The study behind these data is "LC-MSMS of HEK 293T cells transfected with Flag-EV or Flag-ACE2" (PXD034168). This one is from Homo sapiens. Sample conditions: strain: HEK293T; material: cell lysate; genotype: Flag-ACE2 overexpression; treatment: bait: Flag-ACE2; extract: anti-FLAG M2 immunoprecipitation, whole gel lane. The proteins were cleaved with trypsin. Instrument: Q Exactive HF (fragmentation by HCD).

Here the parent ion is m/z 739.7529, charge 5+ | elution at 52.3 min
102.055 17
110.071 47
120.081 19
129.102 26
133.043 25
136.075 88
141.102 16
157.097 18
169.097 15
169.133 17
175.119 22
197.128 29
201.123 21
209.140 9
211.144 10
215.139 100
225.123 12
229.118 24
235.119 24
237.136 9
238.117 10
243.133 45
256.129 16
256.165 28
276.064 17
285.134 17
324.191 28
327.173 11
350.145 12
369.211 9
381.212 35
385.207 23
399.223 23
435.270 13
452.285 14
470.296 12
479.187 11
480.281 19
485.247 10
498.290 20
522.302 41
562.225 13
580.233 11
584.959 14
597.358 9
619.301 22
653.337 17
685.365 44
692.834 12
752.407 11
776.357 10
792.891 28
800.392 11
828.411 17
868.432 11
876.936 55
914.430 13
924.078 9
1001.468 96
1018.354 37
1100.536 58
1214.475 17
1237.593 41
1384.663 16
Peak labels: 175.119 (y1 +R), 435.270 (y3 +FI), 522.302 (y4 +S), 685.365 (y5 +Y), 800.392 (y6 +D), 914.430 (y7 +N), 1001.468 (y8 +S), 1100.536 (y9 +V), 1237.593 (y10 +H), 619.301 (y10++), 1384.663 (y11 +F), 692.834 (y11++), 792.891 (y13++ +SL), 828.411 (y14++ +A), 876.936 (y15++ +P), 584.959 (y15+++), 924.078 (y23+++), 243.133 (b2 +EI), 399.223 (b4 +VG), 498.290 (b5 +V), 597.358 (b6 +V), 868.432 (y15-NH3++), 225.123 (b2-H2O), 324.191 (b3-H2O), 381.212 (b4-H2O), 480.281 (b5-H2O), 102.055 (a1), 215.139 (a2), 470.296 (a5), 129.102 (internal VG-CO), 141.102 (internal PA-CO), 157.097 (internal VG), 169.097 (internal PA), 169.133 (internal PV-CO), 197.128 (internal PV), 201.123 (internal SL), 209.140 (internal HV-CO), 229.118 (internal VE), 235.119 (internal PH), 237.136 (internal HV), 238.117 (internal PAS-H2O), 256.129 (internal PAS), 256.165 (internal VGV), 276.064 (internal C[Carbamidomethyl]D), 285.134 (internal FH), 350.145 (internal PHD), 369.211 (internal PASL), 385.207 (internal GVVE), 479.187 (internal PHDE), 485.247 (internal SLFH), 580.233 (internal PHDET), 653.337 (internal PASLFH), 110.071 (Imm-H), 120.081 (Imm-F), 133.043 (Imm-C(cam)), 136.075 (Imm-Y)
Best hit: EIVGVVEPVPHDETYC[Carbamidomethyl]DPASLFHVSNDYSFIR picked at isotope +3
Confidence: 99%
PTMs: carbamidomethylation on C16; Elemental formula: C166H243N41O53S; Calculated mass: 3690.7301 Da; From protein: Angiotensin-converting enzyme 2 (ACE2, Q9BYF1); Location: 483-514; Neutral mass: 3693.728 Da (M+3 peak)